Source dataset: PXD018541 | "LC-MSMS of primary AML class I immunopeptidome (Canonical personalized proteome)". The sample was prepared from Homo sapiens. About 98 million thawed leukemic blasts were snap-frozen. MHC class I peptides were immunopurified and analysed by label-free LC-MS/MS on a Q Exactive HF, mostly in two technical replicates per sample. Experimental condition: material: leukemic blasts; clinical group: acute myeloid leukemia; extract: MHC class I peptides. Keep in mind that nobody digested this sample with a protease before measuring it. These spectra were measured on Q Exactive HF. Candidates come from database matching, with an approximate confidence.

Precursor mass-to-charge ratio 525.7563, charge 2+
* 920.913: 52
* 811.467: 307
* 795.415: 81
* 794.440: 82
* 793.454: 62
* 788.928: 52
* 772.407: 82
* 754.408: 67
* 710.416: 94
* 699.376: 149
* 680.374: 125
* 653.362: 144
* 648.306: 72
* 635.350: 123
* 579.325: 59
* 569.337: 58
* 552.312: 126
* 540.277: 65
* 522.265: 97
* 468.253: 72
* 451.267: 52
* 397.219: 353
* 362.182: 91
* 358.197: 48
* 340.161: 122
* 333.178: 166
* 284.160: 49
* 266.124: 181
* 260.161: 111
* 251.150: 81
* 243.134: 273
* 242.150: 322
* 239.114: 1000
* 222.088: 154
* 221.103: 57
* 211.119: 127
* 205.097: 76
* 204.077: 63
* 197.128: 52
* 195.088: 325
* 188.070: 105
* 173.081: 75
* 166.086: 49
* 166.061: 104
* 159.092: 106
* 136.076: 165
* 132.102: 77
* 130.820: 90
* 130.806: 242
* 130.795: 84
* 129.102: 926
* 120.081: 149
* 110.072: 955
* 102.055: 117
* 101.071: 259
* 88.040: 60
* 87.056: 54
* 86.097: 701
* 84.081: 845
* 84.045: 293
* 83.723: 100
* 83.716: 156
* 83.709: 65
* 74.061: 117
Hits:
  THTLSLTDY	0.98
Modifications: none
Monoisotopic mass: 1049.5029 Da
Intensity explained: 33%
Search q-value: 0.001
From protein: Homeobox protein Hox-A9 (HOXA9, P31269)
Protein positions: 149-157
Organism: Homo sapiens
Order not fixed by the main ion series: T1-H2, L4-S5, D8-Y9
Peaks accounted for: 74.06: a1, 86.10: L/I immonium, 88.04: D immonium, 110.07: H immonium, 136.08: Y immonium, 211.12: a2, 221.10: b2-H2O, 239.11: b2, 340.16: b3, 522.27: b5-H2O, 540.28: b5, 635.35: b6-H2O, 653.36: b6, 754.41: b7